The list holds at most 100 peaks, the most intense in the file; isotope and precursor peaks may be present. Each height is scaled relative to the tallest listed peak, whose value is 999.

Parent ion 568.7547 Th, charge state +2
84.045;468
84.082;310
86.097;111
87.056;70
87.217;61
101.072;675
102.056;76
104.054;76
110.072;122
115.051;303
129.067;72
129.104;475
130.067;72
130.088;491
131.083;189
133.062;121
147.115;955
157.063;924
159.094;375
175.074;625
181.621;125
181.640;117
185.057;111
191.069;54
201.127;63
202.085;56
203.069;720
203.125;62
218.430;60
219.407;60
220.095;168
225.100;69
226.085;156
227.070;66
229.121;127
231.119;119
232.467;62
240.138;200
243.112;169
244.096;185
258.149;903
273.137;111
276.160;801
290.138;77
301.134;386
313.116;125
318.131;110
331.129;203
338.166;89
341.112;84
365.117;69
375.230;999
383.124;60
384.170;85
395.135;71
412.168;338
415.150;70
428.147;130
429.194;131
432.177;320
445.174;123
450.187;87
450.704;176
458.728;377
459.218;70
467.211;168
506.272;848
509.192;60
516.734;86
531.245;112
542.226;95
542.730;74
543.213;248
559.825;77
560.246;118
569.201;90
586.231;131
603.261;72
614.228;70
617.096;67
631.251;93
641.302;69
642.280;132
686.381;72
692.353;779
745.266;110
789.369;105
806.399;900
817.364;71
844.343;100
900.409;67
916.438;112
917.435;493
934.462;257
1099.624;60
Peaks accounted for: imm. E-H2O = 84.045 | imm. K-NH3 = 84.082 | imm. N = 87.056 | imm. Q = 101.072 | imm. E = 102.056 | imm. M = 104.054 | y1-H2O = 129.104 | y1-NH3 = 130.088 | y1 = 147.115 | imm. W = 159.094 | a2 = 175.074 | b2-H2O = 185.057 | VE-CO internal = 201.127 | b2 = 203.069 | MV-CO internal = 203.125 | VE internal = 229.121 | MV internal = 231.119 | QN internal = 243.112 | DQ internal = 244.096 | y2-H2O = 258.149 | NW-CO internal = 273.137 | y2 = 276.160 | WM-CO internal = 290.138 | NW internal = 301.134 | b3-H2O = 313.116 | WM internal = 318.131 | b3 = 331.129 | y5-NH3 2+ = 338.166 | y3 = 375.230 | b4-NH3 = 428.147 | QNW internal = 429.194 | NWM internal = 432.177 | b4 = 445.174 | y7-H2O 2+ = 458.728 | y7-NH3 2+ = 459.218 | y4 = 506.272 | y8-NH3 2+ = 516.734 | NWMV internal = 531.245 | precursor-NH3 2+ = 560.246 | a5 = 603.261 | b5-NH3 = 614.228 | b5 = 631.251 | y5 = 692.353 | b6-NH3 = 745.266 | y6-NH3 = 789.369 | y6 = 806.399 | b7-NH3 = 844.343 | y7-H2O = 916.438 | y7-NH3 = 917.435 | y7 = 934.462
Candidates, best first:
  SDQNWMVEK	0.99
Mods: none
Elemental formula: C48H73N13O17S
Monoisotopic mass: 1135.4968 Da
Error: -1.7 ppm
Cleavages seen: 7 of 8
Protein match: Probable methyltransferase PMT8 (At1g04430, Q940J9)
Protein's organism: Arabidopsis thaliana
Precursor neutral mass: 1135.495 Da
Residues whose order the peaks leave open: S1-D2

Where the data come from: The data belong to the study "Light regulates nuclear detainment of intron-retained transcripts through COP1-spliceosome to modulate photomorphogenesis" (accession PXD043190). Sample origin: Arabidopsis thaliana. The proteins had been digested by trypsin. Note that the data were acquired on Orbitrap Fusion with HCD fragmentation.